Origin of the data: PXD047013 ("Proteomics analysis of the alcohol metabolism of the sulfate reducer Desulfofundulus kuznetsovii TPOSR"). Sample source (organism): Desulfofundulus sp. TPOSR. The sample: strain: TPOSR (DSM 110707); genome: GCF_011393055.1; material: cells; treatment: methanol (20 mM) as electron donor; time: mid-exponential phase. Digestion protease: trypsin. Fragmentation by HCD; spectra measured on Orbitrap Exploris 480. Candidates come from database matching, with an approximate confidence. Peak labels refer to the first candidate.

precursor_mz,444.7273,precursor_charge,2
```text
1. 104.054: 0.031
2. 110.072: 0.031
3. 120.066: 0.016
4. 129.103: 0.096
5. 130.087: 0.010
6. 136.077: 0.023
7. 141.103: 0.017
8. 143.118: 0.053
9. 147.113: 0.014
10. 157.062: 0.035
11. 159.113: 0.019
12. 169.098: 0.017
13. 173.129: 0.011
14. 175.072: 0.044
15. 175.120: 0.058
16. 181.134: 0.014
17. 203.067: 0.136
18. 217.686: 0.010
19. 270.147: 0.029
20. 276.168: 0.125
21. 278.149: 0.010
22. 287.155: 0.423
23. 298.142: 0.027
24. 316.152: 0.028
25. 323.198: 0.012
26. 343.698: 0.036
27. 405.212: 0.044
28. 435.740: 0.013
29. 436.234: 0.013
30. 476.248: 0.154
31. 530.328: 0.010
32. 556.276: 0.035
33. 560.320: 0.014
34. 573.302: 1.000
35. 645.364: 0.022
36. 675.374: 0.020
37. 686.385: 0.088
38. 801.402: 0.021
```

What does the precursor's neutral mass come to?
887.440 Da, i.e. (m/z − 1.00728) × 2.

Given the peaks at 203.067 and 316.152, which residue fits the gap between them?
The step is 113.085; leucine or isoleucine (L/I) has residue mass 113.084 and matches it.

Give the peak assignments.
175.120 y1 +R, 276.168 y2 +T, 405.212 y3 +E, 476.248 y4 +A, 573.302 y5 +P, 287.155 y5^2+, 686.385 y6 +L, 343.698 y6^2+, 203.067 b2 +SD, 316.152 b3 +L, 556.276 y5-17, 278.149 y5-18^2+, 298.142 b3-18, 175.072 a2, 141.103 PA-28 internal, 169.098 PA internal

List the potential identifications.
SDLPAETR [secure]

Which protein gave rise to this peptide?
Phosphoenolpyruvate-protein phosphotransferase (ptsP, A0A6N7IMB4, Desulfofundulus thermobenzoicus), residues 301 to 308 (shared; other genes: 1).